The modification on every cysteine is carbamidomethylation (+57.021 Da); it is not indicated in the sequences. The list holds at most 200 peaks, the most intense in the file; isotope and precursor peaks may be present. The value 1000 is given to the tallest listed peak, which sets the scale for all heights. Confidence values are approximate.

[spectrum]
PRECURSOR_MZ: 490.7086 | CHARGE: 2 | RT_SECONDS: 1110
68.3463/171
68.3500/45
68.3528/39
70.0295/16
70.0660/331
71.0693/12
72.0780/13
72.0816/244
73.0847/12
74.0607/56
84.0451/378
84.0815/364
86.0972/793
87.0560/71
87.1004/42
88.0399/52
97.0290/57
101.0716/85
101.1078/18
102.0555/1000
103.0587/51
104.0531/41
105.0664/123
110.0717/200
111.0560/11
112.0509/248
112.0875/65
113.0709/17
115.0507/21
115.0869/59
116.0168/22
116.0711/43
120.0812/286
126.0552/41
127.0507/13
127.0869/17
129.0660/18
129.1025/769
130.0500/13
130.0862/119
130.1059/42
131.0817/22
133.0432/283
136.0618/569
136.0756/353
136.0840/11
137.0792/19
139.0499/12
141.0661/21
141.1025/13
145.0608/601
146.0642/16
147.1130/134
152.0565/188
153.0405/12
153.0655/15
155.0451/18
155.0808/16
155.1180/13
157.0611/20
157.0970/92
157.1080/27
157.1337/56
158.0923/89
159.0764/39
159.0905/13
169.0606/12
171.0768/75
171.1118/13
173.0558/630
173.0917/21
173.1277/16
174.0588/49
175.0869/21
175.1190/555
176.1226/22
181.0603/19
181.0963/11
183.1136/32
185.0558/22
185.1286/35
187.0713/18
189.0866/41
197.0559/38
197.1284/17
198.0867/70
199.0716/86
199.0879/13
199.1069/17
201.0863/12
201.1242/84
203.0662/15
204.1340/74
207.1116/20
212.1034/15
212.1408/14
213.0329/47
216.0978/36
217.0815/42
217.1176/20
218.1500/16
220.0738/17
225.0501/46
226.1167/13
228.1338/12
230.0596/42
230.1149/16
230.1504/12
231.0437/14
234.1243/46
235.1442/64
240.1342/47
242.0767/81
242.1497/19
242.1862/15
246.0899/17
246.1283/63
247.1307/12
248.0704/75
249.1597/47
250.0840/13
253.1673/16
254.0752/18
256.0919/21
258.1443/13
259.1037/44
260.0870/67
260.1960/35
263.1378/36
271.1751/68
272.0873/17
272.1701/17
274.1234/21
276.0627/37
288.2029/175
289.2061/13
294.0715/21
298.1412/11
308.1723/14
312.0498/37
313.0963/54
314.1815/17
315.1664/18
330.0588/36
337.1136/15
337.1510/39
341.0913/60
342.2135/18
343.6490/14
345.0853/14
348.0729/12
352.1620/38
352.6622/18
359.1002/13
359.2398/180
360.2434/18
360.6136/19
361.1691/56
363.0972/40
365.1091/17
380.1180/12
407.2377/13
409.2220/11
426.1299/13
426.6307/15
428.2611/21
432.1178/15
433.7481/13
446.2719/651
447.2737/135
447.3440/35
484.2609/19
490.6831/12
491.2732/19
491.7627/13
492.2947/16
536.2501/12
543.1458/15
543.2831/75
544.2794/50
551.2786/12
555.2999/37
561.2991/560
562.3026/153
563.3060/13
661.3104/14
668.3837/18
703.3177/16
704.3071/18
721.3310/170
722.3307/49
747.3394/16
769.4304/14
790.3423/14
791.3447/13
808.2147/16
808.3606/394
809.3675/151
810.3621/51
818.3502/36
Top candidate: (carb)-ESCDSALR (prob. 99%)
Modifications: carbamylation on the N-terminus | Error: -0.3 ppm | Observed mass: 979.403 Da | Residues whose order the peaks leave open: none
Assignments: 175.1190: y1, 288.2029: y2, 359.2398: y3, 446.2719: y4, 561.2991: y5, 721.3310: y6, 361.1691: y6²⁺, 808.3606: y7, 173.0558: b1, 260.0870: b2, 157.1080: y1-H2O, 158.0923: y1-NH3, 271.1751: y2-NH3, 342.2135: y3-NH3, 428.2611: y4-H2O, 543.2831: y5-H2O, 703.3177: y6-H2O, 704.3071: y6-NH3, 352.1620: y6-H2O²⁺, 242.0767: b2-H2O, 145.0608: a1, 345.0853: internal-SCD-H2O, 363.0972: internal-SCD, 84.0451: immonium E-H2O, 86.0972: immonium L/I, 88.0399: immonium D, 102.0555: immonium E, 112.0875: immonium R-NH3, 133.0432: immonium C(cam), 87.1004: immonium L/I 13C, 103.0587: immonium E 13C, 146.0642: a1 13C, 174.0588: b1 13C, 176.1226: y1 13C, 289.2061: y2 13C, 352.6622: y6-H2O²⁺ 13C, 360.2434: y3 13C, 447.2737: y4 13C, 562.3026: y5 13C, 563.3060: y5 13C2, 722.3307: y6 13C, 809.3675: y7 13C

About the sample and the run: Sample source (organism): Homo sapiens. Conditions of this sample: material: lung tissue; clinical group: lung squamous cell carcinoma tumor; method: label-free LC-MS/MS, Q Exactive, basic reversed-phase fractionation; fraction: bRPLC fraction 05. Digestion: trypsin. How were the ions fragmented? By HCD.